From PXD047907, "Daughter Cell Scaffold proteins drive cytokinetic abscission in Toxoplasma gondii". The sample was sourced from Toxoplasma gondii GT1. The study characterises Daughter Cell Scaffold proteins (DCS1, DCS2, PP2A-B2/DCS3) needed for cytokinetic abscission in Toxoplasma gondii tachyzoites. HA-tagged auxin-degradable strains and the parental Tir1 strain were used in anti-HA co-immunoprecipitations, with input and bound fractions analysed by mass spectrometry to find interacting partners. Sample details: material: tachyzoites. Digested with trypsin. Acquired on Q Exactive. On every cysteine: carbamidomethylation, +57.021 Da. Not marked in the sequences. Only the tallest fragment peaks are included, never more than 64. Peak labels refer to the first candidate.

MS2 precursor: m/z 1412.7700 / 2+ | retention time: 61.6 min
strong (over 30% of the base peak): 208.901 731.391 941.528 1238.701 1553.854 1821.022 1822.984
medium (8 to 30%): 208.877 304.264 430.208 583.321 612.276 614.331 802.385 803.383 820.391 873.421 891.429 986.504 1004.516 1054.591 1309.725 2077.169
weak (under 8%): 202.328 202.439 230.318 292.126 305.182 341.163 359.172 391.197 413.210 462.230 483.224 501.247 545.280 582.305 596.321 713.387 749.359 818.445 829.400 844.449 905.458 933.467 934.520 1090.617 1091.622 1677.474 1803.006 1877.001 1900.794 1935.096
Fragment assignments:
y3	305.182
y7	731.391
y9	941.528
y12	1238.701
y13	1309.725
y15	1553.854
y18	1821.022
b3	391.197
b4	462.230
b6	749.359
b7	820.391
b8	891.429
b9	1004.516
y7-H2O	713.387
y18-H2O	1803.006
b5-H2O	545.280
b7-H2O	802.385
b7-NH3	803.383
b8-H2O	873.421
b9-H2O	986.504
internal-YQ	292.126
internal-ATW	359.172
internal-ATWA	430.208
internal-PGLPFA	583.321
Best match: VYQATWAALPGLPFAPSLPLPLSETGK (prob. 90%)
Modifications: none
Share of listed intensity explained: 66%
Backbone bonds with an ion: 12 of 26
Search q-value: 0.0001
Protein: Putative coatomer protein complex, subunit alpha (TGGT1_240650, A0A125YGM0)
Protein positions: 1038-1064
Species: Toxoplasma gondii
Neutral mass: 2823.525 Da
Residues whose order the peaks leave open: V1-Q3, T5-W6, P10-L12, P13-F14, P16-L18, P19-L20, P21-E24, T25-K27